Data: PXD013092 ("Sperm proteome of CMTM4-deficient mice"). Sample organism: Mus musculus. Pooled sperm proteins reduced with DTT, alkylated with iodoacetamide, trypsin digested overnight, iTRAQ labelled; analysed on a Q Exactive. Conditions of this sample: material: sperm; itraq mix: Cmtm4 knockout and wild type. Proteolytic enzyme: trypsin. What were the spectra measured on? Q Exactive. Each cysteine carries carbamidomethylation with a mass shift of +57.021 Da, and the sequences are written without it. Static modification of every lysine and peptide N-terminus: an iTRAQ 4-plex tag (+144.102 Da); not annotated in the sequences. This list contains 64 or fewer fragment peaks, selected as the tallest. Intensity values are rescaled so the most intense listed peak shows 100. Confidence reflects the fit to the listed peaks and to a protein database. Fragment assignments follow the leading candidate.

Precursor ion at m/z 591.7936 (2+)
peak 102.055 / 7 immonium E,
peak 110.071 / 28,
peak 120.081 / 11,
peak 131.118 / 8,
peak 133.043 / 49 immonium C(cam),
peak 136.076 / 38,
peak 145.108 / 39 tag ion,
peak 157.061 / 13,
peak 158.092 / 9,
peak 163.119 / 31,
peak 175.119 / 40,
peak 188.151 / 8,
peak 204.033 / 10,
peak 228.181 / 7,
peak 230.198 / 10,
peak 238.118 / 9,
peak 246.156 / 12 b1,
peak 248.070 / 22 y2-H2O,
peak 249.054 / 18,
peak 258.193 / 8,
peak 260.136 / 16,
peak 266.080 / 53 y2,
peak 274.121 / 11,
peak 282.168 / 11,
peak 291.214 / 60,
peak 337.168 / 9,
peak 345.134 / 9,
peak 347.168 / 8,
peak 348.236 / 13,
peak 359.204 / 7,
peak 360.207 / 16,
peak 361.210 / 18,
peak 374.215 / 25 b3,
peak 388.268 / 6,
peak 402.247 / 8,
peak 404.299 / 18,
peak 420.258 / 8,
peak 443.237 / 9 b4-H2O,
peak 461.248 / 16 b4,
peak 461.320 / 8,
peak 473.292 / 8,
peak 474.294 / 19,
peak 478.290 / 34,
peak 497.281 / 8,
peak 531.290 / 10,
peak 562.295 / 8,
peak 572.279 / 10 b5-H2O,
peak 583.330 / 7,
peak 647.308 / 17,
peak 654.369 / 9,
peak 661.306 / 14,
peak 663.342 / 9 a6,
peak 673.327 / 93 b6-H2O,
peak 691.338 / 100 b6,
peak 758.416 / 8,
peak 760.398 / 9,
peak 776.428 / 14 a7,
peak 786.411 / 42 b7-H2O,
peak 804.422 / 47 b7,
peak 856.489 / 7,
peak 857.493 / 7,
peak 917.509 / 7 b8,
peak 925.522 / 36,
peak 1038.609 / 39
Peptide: TGASETLLCS [99%]
Molecular formula: C45[13C]3H83N12[15N]O19S
Precursor error: +0.6 ppm
Cleavages seen: 6 of 9
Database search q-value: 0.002
Source protein: CAAX prenyl protease 2 (Rce1, P57791)
Protein positions: 320-329
Taxon: Mus musculus
Observed mass: 1181.573 Da
Residues whose order the peaks leave open: G2-A3, E5-T6, C9-S10